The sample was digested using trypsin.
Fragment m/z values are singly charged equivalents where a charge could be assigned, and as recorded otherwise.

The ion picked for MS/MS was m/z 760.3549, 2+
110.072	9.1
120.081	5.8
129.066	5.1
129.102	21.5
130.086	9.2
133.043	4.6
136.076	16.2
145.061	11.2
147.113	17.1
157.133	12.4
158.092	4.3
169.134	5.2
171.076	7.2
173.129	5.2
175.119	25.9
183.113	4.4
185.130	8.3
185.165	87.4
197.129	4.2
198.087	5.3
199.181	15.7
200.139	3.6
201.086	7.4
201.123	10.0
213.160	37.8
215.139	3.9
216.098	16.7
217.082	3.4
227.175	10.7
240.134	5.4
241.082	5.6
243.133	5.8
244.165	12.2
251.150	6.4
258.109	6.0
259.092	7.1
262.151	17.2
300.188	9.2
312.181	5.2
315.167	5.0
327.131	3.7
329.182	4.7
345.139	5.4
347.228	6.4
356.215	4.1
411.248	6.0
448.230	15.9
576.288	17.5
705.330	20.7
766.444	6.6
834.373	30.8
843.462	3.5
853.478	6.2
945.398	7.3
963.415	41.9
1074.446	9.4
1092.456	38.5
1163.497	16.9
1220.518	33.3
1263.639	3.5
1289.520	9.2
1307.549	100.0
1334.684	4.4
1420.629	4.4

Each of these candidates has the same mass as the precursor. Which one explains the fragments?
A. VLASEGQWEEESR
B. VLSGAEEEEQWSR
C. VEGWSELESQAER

Selected: B, VLSGAEEEEQWSR.

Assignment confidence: secure, 99%
Assigned peaks:
129.066,int(GA)
145.061,int(SG)
158.092,y1-NH3
173.129,int(LS-CO)
175.119,y1
183.113,int(LS-H2O)
185.165,a2
198.087,int(SGA-H2O)
201.086,int(AE)
201.123,int(LS)
213.160,b2
216.098,int(SGA)
241.082,int(EE-H2O)
258.109,int(EQ)
259.092,int(EE)
262.151,y2
329.182,int(LSGA)
345.139,int(SGAE)
448.230,y3
576.288,y4
705.330,y5
834.373,y6
945.398,y7-H2O
963.415,y7
1074.446,y8-H2O
1092.456,y8
1163.497,y9
1220.518,y10
1307.549,y11
1420.629,y12